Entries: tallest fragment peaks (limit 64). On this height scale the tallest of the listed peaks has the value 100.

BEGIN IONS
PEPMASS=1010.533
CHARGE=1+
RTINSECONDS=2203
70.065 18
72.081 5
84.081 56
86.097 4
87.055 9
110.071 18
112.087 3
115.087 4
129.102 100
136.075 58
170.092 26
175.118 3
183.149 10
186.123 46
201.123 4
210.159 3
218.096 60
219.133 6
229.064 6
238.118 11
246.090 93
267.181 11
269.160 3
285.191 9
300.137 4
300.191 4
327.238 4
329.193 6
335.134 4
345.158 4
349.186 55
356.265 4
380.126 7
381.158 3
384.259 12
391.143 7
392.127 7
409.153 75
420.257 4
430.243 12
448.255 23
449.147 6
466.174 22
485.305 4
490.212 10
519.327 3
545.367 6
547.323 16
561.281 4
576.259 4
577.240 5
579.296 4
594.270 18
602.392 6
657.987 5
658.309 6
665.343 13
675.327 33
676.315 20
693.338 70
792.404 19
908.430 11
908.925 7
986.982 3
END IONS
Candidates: {"NMYGKVVTV": "99%"}
Modifications: none
Calculated mass: 1009.5267 Da
Matched intensity: 68%
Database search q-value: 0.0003
Protein: Transcription elongation factor SPT5 (SUPT5H, O00267)
Location: 562-570
Taxon: Homo sapiens
Annotated peaks: 246.090 -> b2; 409.153 -> b3; 693.338 -> b6; 218.096 -> a2; 136.075 -> Y immonium; 84.081 -> K-NH3 immonium; 349.186 -> int. YGK; 186.123 -> int. GK; 675.327 -> b6-H2O; 448.255 -> int. YGKV; 466.174 -> b4; 676.315 -> b6-NH3; 792.404 -> b7; 594.270 -> b5; 665.343 -> a6; 384.259 -> int. GKVV; 285.191 -> int. GKV; 87.055 -> a1; 449.147 -> b4-NH3; 602.392 -> y6; 219.133 -> y2; 545.367 -> y5; 72.081 -> V immonium; 577.240 -> b5-NH3; 201.123 -> y2-H2O; 576.259 -> b5-H2O; 327.238 -> int. KVV; 300.191 -> y3-H2O; 381.158 -> a3

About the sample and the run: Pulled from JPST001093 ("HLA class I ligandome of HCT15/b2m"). The origin of the sample is Homo sapiens. A protease was not used on the sample before the peptides were measured. Instrument of acquisition: Q Exactive.